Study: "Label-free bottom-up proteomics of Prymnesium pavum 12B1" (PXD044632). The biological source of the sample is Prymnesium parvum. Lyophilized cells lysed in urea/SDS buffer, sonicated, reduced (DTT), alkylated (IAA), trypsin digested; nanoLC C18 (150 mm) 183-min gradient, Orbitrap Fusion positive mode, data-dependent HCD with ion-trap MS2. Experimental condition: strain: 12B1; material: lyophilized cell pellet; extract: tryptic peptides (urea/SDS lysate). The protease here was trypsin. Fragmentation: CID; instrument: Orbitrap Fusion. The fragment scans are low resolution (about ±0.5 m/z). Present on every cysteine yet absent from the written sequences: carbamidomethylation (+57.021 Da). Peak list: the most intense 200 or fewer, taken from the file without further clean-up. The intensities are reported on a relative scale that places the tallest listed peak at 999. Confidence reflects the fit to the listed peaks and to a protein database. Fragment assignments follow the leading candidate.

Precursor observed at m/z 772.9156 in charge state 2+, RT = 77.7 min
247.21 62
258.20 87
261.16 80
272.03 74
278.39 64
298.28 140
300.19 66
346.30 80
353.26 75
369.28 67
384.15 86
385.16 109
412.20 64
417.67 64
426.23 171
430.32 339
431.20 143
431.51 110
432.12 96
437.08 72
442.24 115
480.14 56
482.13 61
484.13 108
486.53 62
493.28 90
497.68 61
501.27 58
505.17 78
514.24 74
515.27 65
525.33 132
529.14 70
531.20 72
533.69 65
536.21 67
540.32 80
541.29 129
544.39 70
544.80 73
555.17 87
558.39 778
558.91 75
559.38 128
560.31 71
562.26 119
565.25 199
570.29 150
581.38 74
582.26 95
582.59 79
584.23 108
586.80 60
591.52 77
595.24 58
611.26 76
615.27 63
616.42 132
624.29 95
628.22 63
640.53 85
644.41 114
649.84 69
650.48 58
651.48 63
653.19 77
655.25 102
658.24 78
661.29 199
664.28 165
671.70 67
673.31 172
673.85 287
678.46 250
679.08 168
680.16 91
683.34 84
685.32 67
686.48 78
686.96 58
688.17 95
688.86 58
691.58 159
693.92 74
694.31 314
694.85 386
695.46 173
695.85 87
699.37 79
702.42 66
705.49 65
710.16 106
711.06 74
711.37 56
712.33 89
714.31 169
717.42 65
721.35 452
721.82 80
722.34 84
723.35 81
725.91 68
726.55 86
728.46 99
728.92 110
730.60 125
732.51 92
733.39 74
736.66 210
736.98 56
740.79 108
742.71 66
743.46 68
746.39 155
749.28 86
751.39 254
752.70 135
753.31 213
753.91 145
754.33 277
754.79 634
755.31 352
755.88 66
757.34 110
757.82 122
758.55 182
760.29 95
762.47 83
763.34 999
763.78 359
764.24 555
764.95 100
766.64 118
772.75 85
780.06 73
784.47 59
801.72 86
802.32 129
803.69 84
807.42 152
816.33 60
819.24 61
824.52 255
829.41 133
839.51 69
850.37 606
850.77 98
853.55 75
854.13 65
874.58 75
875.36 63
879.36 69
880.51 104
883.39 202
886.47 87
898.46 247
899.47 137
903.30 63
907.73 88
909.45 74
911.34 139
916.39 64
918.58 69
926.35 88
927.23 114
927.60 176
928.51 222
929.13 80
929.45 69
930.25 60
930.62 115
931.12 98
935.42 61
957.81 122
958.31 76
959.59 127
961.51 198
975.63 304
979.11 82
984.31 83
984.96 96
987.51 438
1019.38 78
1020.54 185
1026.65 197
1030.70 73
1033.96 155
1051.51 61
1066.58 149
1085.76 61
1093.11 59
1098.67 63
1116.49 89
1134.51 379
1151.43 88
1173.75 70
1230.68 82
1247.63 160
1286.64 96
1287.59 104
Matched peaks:
m/z 558.39: y5
m/z 721.35: y6 +Y
m/z 850.37: y7 +E
m/z 1020.54: y9 +GI
m/z 1134.51: y10 +N
m/z 1247.63: y11 +I
m/z 298.28: b3 +VVV
m/z 525.33: b5 +IN
m/z 582.26: b6 +G
m/z 824.52: b8 +IE
m/z 987.51: b9 +Y
m/z 541.29: y5-NH3
m/z 1116.49: y10-H2O
m/z 565.25: b6-NH3
m/z 678.46: b7-NH3
m/z 807.42: b8-NH3
m/z 1066.58: b10-H2O
m/z 763.78: precursor-H2O²⁺
Best candidate: VVVINGIEYPENAK
Est. probability: 99%
Elemental formula: C70H113N17O22
Calculated monoisotopic mass: 1543.8246 Da
Precursor error: -5.2 ppm
Matched intensity: 19%
Bond coverage: 7 of 13
Measured neutral mass: 1543.817 Da